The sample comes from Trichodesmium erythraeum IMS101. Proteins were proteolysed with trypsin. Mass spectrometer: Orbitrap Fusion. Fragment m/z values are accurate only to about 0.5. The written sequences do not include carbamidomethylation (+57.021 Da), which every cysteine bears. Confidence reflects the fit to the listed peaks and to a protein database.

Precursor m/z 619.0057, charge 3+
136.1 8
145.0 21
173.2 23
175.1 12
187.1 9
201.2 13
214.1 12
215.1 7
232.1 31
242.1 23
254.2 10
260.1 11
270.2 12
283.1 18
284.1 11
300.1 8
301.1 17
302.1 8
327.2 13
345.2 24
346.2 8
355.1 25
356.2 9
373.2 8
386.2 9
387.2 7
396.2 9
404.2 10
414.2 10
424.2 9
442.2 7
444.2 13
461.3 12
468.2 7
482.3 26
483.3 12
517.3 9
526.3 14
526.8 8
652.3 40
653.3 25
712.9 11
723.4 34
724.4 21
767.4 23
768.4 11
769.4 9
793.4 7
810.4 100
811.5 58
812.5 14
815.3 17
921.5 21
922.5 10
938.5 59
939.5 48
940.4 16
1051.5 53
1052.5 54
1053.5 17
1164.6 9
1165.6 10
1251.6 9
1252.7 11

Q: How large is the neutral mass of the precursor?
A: Take the m/z, subtract 1.00728, multiply what remains by 3, and you get 1853.995 Da.

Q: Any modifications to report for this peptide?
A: No modifications to list.

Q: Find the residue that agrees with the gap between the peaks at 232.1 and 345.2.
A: A difference of 113.1 is observed; it matches leucine or isoleucine (L/I), residue mass 113.1.

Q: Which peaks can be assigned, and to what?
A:
145.0,b2+
173.2,y3++
175.1,y1+
214.1,y2-H2O+ or b3-H2O+
232.1,y2+
301.1,b4-H2O+
327.2,y3-H2O+ or y6++
345.2,y3+
414.2,b5-H2O+
482.3,y4+
517.3,y10-H2O++
526.3,y10++
652.3,y6+
712.9,y14++
723.4,y7+
724.4,y7+ isotope
793.4,y8-NH3+
810.4,y8+
811.5,y8+ isotope
938.5,y9+
1051.5,y10+
1164.6,y11+
1251.6,y12+

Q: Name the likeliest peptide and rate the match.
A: SGSSLTASILQSAGLHIGR (secure)

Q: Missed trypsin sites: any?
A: None.